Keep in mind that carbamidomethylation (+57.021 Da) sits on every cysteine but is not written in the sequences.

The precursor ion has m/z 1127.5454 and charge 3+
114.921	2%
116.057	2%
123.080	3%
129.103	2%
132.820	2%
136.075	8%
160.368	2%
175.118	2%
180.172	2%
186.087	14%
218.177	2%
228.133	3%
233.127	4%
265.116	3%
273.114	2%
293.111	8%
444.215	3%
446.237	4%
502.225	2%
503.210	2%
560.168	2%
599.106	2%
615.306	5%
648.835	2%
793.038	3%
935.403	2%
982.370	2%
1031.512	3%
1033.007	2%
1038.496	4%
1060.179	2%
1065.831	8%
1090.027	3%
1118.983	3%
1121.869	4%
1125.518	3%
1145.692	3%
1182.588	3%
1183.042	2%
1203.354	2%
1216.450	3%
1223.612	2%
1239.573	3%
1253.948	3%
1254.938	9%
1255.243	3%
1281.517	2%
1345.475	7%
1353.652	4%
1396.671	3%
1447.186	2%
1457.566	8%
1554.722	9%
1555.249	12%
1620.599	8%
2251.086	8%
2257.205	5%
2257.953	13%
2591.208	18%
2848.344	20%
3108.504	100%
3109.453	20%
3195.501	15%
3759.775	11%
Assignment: NASPYGSLNNIADGLSSLTEHFSDLTLTSEAR, weak, 60%; alternatively something else, weak, 40%
Peaks accounted for: 3108.504 y29, 2848.344 y27, 2591.208 y24, 3195.501 y30, 186.087 b2, 1554.722 y29++, 136.075 immonium Y, 1121.869 precursor-NH3+++, 228.133 int(LN), 444.215 y4-H2O, 1125.518 y21++, 1090.027 y20++, 273.114 b3, 175.118 y1

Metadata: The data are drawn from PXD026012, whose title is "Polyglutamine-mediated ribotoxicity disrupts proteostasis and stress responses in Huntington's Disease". The study covers Homo sapiens and Mus musculus. The sample: method: HCD, Orbitrap MS/MS peak list (MaxQuant). Proteolysis: trypsin. The peak lists were processed by MaxQuant, which moves fragments of known charge to their 1+ m/z.